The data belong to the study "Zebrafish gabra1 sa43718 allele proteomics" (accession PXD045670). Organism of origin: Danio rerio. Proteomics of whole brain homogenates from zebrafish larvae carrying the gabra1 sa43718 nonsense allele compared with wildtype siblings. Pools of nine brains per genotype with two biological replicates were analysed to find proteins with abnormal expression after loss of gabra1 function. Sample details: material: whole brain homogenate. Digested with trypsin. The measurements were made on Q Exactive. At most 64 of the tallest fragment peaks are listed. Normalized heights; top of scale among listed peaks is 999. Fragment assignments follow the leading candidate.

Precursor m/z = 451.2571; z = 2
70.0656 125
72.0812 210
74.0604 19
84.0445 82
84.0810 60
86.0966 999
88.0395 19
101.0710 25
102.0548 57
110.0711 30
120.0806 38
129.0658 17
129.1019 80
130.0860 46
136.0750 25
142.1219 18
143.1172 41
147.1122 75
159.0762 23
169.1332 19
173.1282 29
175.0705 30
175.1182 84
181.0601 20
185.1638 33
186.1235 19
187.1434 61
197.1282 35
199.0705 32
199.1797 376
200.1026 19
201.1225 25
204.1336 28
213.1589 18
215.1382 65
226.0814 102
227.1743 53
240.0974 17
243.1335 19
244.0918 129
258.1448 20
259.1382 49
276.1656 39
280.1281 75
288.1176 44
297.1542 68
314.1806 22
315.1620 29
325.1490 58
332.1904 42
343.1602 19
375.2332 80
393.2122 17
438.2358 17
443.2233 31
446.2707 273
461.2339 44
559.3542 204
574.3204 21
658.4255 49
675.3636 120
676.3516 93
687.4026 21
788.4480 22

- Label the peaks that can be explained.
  {"86.10": "immonium L/I", "446.27": "y4", "72.08": "immonium V", "559.35": "y5", "244.09": "b2", "226.08": "b2-H2O", "175.12": "y1", "84.04": "immonium E-H2O", "375.23": "y3", "325.15": "b3-H2O", "102.05": "a1", "658.43": "y6", "259.14": "y2-NH3", "276.17": "y2", "185.16": "internal VL-CO", "315.16": "a3", "173.13": "internal VT-CO", "201.12": "internal VT", "74.06": "immonium T", "343.16": "b3", "213.16": "internal VL", "438.24": "b4-H2O"}

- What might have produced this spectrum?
  ENVLAVTR (very strong, 99%)

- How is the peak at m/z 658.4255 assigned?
  m/z 658.4255, ion y6, the last 6 residues (VLAVTR), charge 1+.

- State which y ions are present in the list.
  y1, y2, y3, y4, y5 and y6.